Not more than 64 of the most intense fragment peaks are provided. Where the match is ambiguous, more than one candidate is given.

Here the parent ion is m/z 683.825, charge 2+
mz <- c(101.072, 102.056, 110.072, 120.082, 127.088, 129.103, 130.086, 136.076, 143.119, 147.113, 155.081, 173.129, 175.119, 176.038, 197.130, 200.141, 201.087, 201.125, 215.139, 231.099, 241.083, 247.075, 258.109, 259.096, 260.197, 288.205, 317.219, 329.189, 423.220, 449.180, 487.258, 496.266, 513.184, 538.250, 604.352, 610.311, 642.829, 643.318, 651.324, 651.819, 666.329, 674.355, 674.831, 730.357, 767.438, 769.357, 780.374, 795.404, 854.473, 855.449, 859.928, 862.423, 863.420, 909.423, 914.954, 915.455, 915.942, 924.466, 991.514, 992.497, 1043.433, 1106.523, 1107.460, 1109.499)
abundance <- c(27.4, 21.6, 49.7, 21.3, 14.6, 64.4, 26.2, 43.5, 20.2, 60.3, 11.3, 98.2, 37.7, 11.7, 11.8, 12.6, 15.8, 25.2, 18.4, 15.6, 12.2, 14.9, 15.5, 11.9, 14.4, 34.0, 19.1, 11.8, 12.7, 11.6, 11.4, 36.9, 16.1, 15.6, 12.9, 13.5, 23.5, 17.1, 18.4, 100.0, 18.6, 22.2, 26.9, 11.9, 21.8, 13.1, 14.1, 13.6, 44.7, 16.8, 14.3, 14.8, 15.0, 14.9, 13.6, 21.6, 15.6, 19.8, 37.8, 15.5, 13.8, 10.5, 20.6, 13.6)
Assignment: (fo)-M(ox)AEHSYSSLGLK (85%) or something unlisted (15%)
PTMs: formylation on the N-terminus and oxidation on M1
Formula: C58H91N15O21S
Calculated monoisotopic mass: 1365.6235 Da
Matched intensity: 42%
Cleavages seen: 8 of 11
Fragment matches:
mz,ion
651.819,p-CH4SO++
129.103,y1-H2O
147.113,y1
110.072,imm H
854.473,y8
136.076,imm Y
991.514,y9
496.266,y9++
130.086,y1-NH3
767.438,y7
102.056,imm E
1107.460,b10
317.219,y3
513.184,b4
247.075,b2
260.197,y2
176.038,b1
449.180,b4-CH4SO
487.258,y9-H2O++

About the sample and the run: The sample analysed here came from Homo sapiens. Conditions of this sample: material: kidney biopsy, formalin-fixed paraffin-embedded; clinical group: focal segmental glomerulosclerosis (children). Peptides were produced with trypsin as the protease. The mass spectrometer used was Q Exactive HF, with HCD as the fragmentation method.